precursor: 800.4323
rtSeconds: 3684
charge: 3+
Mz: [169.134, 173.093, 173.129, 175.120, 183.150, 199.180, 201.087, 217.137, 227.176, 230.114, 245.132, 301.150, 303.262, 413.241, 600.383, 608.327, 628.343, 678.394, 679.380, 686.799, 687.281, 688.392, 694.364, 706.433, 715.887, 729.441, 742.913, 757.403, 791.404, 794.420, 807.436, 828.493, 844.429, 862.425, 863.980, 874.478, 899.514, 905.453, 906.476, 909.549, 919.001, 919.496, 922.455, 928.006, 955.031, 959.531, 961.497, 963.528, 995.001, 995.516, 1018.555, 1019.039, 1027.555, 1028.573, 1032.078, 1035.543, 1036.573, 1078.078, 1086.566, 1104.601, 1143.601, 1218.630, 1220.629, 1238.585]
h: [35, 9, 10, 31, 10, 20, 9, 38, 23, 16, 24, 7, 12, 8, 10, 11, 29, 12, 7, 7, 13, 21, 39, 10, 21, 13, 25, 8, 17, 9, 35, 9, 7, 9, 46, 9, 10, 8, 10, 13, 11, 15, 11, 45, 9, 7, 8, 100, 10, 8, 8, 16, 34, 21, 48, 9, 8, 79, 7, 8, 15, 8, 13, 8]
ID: LMTQAQLEEATRQAVEAAK(+56.03)VR
Estimated probability: 60%
Also possible: something unlisted, probability 40%
Explained peaks:
- y17++, 963.528
- y19++, 1078.078
- y15++, 863.980
- y16++, 928.006
- a2, 217.137
- y14++, 807.436
- y18++, 1027.555
- y1, 175.120
- y13++, 742.913
- b2, 245.132
- internal TQ, 230.114
- y18-NH3++, 1019.039
- y20++, 1143.601
- y16-NH3++, 919.496
- y12++, 678.394
- y16-H2O++, 919.001
- y5, 600.383
- internal EA, 201.087
- prec-H2O+++, 794.420
- y7, 828.493
- internal AT, 173.093
- y18-H2O++, 1018.555
- internal TQA, 301.150

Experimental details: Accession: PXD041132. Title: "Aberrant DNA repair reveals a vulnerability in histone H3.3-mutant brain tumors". This sample is of Homo sapiens origin. Sample conditions: strain: U2OS; material: cells (histone gel bands from total extract). The proteins underwent trypsin digestion. Instrument used: Q Exactive HF. Fragmentation used: HCD.